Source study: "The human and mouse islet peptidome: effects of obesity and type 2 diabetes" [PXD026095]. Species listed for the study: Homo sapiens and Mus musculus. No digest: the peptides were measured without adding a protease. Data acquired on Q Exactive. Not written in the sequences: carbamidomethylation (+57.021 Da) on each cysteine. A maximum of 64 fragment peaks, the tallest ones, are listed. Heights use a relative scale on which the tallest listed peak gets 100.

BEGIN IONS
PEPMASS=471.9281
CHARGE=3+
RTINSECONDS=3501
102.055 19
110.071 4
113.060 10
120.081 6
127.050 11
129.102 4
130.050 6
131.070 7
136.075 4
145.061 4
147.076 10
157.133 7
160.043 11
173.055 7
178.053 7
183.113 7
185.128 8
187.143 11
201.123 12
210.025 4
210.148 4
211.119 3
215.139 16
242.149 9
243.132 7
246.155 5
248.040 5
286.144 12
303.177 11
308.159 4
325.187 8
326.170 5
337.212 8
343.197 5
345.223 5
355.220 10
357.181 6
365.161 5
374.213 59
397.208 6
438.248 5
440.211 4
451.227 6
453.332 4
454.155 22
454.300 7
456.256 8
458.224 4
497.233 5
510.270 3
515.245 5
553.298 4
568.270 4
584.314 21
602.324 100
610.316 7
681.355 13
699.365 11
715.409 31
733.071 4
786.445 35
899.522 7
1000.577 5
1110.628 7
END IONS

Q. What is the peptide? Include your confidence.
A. GDLQTLALEVARQ
Confidence: 99%
Alternatives: -

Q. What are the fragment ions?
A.
- 102.055: imm. E
- 130.050: y1-NH3
- 145.061: a2
- 147.076: y1
- 157.133: int LA-CO
- 173.055: b2
- 185.128: int LA
- 187.143: int TL-CO
- 215.139: int TL
- 242.149: int LQ
- 243.132: int LE
- 303.177: y2
- 325.187: int LQT-H2O
- 343.197: int LQT
- 357.181: int DLQ
- 374.213: y3
- 456.256: y4-NH3
- 458.224: int DLQT
- 497.233: b5-H2O
- 515.245: b5
- 584.314: y5-H2O
- 602.324: y5
- 610.316: b6-H2O
- 681.355: b7-H2O
- 699.365: b7
- 715.409: y6
- 786.445: y7
- 899.522: y8
- 1000.577: y9
- 1110.628: y10-H2O

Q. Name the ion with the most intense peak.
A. The peak at m/z 602.324 belongs to y5, i.e. the last 5 residues (EVARQ), charge 1+.

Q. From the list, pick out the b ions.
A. b2, b5 and b7.